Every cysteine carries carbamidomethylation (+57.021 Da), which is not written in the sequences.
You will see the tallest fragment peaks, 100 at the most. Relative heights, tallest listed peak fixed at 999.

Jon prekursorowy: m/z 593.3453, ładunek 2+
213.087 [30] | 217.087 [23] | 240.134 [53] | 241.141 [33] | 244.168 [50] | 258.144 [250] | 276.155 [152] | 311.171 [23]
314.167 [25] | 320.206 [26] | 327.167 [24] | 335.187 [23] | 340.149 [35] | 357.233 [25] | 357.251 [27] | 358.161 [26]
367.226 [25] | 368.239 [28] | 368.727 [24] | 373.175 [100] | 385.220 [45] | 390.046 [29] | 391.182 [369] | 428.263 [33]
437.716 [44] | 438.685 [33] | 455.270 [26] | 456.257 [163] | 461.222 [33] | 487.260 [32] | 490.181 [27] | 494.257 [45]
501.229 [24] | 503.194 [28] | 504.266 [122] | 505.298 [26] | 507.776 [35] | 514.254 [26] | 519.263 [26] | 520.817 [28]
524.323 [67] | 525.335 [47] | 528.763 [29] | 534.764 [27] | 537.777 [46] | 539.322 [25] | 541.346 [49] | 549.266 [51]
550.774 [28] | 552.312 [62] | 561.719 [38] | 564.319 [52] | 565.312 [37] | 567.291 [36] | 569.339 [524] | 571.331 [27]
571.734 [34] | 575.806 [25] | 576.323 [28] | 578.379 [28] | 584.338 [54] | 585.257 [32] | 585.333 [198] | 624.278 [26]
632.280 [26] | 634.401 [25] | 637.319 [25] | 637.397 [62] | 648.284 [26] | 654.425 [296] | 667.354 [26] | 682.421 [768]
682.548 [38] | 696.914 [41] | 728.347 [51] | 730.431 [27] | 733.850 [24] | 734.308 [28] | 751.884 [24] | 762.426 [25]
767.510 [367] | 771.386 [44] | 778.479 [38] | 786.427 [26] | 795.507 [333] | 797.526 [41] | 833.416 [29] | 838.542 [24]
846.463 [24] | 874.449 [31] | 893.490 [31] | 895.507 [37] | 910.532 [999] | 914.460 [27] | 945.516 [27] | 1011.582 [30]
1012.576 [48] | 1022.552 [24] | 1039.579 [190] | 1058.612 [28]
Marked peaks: y2-H2O (258.144); y2 (276.155); int IDE-H2O (340.149); int IDE (358.161); y3-H2O (373.175); b3 (385.220); y3 (391.182); a4 (428.263); b4 (456.257); y4 (504.266); a5 (541.346); b5-NH3 (552.312); b5 (569.339); p-H2O++ (584.338); a6 (654.425); b6 (682.421); y6 (730.431); a7 (767.510); b7-NH3 (778.479); b7 (795.507); b8 (910.532); y9-H2O (1011.582); b9-NH3 (1022.552); b9 (1039.579)
Shortlist:
* RDLALLIDEK | near certain
PTMs: none
Precursor mass error: -0.4 ppm
Cleavages seen: 7 of 9
Precursor neutral mass: 1184.676 Da
Residues whose order the peaks leave open: R1-L3

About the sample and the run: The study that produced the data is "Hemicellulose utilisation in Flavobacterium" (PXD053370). Source organism: Flavobacterium sp. F52. Protease for the digest: trypsin. The experiment used Orbitrap Fusion as its mass spectrometer.